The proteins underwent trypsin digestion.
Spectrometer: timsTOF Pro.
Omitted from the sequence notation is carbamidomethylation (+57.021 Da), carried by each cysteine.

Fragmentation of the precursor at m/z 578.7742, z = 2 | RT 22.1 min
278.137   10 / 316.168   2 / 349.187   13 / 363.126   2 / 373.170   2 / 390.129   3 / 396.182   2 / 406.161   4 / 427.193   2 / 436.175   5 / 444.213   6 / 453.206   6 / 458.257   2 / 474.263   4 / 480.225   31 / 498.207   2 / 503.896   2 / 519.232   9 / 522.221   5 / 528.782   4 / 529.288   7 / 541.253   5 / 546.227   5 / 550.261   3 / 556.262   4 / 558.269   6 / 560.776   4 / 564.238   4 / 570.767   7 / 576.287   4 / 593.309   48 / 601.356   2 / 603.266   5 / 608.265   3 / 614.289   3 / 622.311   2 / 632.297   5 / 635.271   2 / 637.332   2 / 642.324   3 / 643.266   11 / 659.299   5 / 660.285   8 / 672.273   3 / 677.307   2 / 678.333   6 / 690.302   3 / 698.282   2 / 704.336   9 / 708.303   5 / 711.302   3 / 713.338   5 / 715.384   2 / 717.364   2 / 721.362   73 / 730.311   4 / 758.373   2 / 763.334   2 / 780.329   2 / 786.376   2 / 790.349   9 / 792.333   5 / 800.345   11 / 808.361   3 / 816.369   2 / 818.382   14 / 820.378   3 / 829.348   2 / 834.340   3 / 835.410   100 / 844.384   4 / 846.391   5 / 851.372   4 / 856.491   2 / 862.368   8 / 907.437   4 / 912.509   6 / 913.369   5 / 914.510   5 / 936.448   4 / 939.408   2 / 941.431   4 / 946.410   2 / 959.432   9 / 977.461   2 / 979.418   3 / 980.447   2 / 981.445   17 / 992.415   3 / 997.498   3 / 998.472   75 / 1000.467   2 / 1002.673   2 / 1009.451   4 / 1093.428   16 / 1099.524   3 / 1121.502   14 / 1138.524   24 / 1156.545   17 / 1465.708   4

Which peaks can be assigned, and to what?
y3	349.187
y4	480.225
y5	593.309
y6	721.362
y7	835.410
y8	998.472
y9	1099.524
y9²⁺	550.261
b4	436.175
b5	564.238
b6	677.307
b7	808.361
y5-NH3	576.287
y6-NH3	704.336
y7-NH3	818.382
y8-NH3	981.445
y9-H2O²⁺	541.253
b5-H2O	546.227
b6-H2O	659.299
b6-NH3	660.285
b7-H2O	790.349
b8-NH3	862.368
b9-H2O	992.415
prec	1156.545
int. LMA	316.168

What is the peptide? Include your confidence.
  GTYNQLMAMK [confident]

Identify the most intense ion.
mz=835.410; ion=y7; description=the last 7 residues (NQLMAMK), charge 1+